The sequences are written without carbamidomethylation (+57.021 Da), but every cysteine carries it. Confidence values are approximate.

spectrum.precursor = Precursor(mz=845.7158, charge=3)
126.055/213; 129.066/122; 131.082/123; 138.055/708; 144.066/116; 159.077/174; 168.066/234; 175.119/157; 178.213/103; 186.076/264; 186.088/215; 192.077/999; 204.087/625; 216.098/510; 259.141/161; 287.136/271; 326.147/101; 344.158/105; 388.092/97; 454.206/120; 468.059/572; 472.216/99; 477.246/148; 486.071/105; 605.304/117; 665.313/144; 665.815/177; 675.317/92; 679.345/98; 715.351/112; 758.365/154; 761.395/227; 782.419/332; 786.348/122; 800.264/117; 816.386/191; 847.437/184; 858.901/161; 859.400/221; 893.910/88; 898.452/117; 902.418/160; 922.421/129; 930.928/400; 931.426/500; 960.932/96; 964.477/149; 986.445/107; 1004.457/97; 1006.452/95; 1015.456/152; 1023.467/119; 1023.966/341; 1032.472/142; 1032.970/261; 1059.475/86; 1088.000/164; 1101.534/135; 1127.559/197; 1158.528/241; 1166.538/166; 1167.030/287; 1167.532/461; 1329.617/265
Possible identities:
1. SAGAGQGSSNSVSDTGAHGVQGSSAR with O-linked sugar of composition HexNAc1 (+203.079 Da) (unlocalised) (90%)
Fragment annotation: 138.055: oxonium HexNAc fragment, 204.087: oxonium HexNAc, 216.098: b_3, 931.426: y_20++ M+1, 1167.532: Y0++ M+2, 930.928: y_20++, 1167.030: Y0++ M+1, 287.136: b_4, 1329.617: y_14, 186.076: oxonium HexNAc-H2O, 168.066: oxonium HexNAc-2H2O, 761.395: y_8, 859.400: y_18++ M+1, 186.088: internal GQ, 1127.559: y_12, 665.815: y_14++ M+1, 159.077: b_2, 1166.538: Y0++, 858.901: y_18++, 259.141: a_4, 902.418: y_19++, 175.119: y_1, 758.365: y_16++, 477.246: y_5, 665.313: y_14++, 922.421: y_20-NH3++, 131.082: a_2, 129.066: internal AG, 454.206: b_6-H2O, 1023.467: y_22++, 898.452: y_9, 605.304: y_6, 144.066: oxonium HexNAc fragment, 986.445: y_21-NH3++, 344.158: b_5, 326.147: b_5-H2O, 472.216: b_6, 893.910: y_19-NH3++

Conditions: The sample originates from Homo sapiens. The study asks how SETD5 drives stemness of colorectal cancer cells and whether it mediates OGT-catalyzed O-GlcNAcylation of RNA polymerase II. For mass spectrometry, Flag-tagged SETD5 was expressed in HEK293T cells together with OGT under OGA inhibitor (Thiamet-G) treatment, immunoprecipitated, and gel-digested to map its O-GlcNAcylation sites. Sample details: strain: HEK293T; material: cells, anti-FLAG immunoprecipitate (SETD5 gel band); genotype: Flag-SETD5 and OGT overexpression; treatment: Thiamet-G (OGA inhibitor); extract: anti-FLAG immunoprecipitation, in-gel tryptic digest. Digestion protease: trypsin. Instrument: Orbitrap Fusion Lumos; fragmentation: HCD.